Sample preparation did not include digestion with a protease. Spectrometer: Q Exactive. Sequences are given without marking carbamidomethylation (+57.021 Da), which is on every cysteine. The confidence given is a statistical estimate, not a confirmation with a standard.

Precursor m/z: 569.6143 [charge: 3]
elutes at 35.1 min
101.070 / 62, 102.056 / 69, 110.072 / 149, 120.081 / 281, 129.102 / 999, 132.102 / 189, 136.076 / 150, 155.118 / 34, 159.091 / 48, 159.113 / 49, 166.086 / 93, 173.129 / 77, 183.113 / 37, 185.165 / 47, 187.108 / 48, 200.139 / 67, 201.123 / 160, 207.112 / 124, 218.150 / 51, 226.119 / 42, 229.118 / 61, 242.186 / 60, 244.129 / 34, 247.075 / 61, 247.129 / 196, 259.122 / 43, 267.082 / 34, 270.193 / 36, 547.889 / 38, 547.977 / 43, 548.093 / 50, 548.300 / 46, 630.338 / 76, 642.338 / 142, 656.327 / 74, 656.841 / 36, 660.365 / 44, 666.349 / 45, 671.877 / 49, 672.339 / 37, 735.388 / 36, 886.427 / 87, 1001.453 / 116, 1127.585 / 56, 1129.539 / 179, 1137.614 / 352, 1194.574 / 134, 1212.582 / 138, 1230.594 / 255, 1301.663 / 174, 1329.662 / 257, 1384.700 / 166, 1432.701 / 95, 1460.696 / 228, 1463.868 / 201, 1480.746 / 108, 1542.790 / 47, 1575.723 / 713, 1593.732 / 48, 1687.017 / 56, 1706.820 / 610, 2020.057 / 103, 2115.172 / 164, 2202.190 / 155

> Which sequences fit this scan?
* RIKEDEDDKTVMDL	very strong

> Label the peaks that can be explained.
102.056 (imm(E)), 132.102 (y1), 229.118 (y2-18), 247.129 (y2), 270.193 (b2), 656.327 (b11-18^2+), 886.427 (b7), 1001.453 (b8), 1129.539 (b9), 1212.582 (b10-18), 1230.594 (b10), 1301.663 (a11), 1329.662 (b11), 1432.701 (a12), 1460.696 (b12), 1575.723 (b13), 1706.820 (precursor)